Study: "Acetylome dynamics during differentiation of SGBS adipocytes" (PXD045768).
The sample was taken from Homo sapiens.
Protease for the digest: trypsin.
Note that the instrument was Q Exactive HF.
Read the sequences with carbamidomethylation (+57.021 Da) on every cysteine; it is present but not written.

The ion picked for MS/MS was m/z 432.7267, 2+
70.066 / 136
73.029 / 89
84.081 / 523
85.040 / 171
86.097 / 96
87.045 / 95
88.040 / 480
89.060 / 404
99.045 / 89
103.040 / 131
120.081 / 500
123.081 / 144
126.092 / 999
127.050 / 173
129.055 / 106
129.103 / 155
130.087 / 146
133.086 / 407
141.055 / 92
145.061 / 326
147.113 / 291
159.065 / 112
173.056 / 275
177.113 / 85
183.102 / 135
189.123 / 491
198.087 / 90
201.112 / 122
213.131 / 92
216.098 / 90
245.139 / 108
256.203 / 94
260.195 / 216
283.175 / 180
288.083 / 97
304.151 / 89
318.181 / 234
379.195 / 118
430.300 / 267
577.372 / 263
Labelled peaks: imm K(ac)-NH3 (126.092), imm K-NH3 (84.081), imm F (120.081), a1+ (88.040), a2+ (145.061), y1+ (147.113), b2+ (173.056), y3+ (430.300), y4+ (577.372), y2+ (260.195), y1-H2O+ (129.103), y1-NH3+ (130.087), b3+ (288.083), imm L/I (86.097)
Possible sequences:
* DGDFK(ac)IK | 99%
Mods: acetylation on K5 | Precursor mass error: -0.0 ppm | Intensity explained: 53% | Backbone bonds with an ion: 5 of 6 | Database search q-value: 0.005 | From protein: Galectin-1 (LGALS1, P09382) | Location: 124-130 | Taxon: Homo sapiens | Neutral mass: 863.439 Da | Cleavage: one end was not made by the enzyme